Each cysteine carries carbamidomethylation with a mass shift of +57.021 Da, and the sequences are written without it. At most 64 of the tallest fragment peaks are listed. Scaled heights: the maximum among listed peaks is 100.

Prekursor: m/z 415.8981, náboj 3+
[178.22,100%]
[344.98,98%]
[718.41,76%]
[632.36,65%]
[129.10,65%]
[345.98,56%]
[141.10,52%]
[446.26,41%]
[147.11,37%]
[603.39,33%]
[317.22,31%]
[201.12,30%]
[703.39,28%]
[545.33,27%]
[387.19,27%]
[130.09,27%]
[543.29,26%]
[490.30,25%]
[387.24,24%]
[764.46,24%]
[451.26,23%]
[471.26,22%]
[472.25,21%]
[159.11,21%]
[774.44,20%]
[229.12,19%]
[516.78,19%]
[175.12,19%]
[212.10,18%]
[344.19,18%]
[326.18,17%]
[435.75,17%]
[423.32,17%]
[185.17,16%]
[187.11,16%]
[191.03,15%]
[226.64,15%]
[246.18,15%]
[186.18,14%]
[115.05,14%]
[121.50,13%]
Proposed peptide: K[GG]TQAASVEAVK (almost certain)
Modifications: a diglycine remnant of ubiquitin on K1
Elemental formula: C52H92N16O19
Mass error: +0.0 ppm
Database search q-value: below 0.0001
Protein: DNA polymerase delta subunit 2 (POLD2, P49005)
Neutral mass: 1244.672 Da
Stretches of unproven order: K1-T2
Peak labels:
m/z 129.10: y(1)-H2O
m/z 130.09: y(1)-NH3
m/z 147.11: y(1)
m/z 159.11: y(3)(2+)
m/z 246.18: y(2)
m/z 317.22: y(3)
m/z 326.18: b(2)-H2O
m/z 344.19: b(2)
m/z 387.19: ASVE internal
m/z 446.26: y(4)
m/z 472.25: b(3)
m/z 543.29: b(4)
m/z 545.33: y(5)
m/z 632.36: y(6)
m/z 703.39: y(7)
m/z 774.44: y(8)

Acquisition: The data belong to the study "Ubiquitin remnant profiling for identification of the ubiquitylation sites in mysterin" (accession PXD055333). The sample was prepared from Homo sapiens. Conditions of this sample: strain: HEK293T; material: cells; genotype: mysterin RZ finger mutant (H4509A) overexpression; extract: K-ε-GG ubiquitin remnant peptide enrichment. Protease used: trypsin. Mass spectrometer: Orbitrap Fusion Lumos. Fragmentation method: HCD.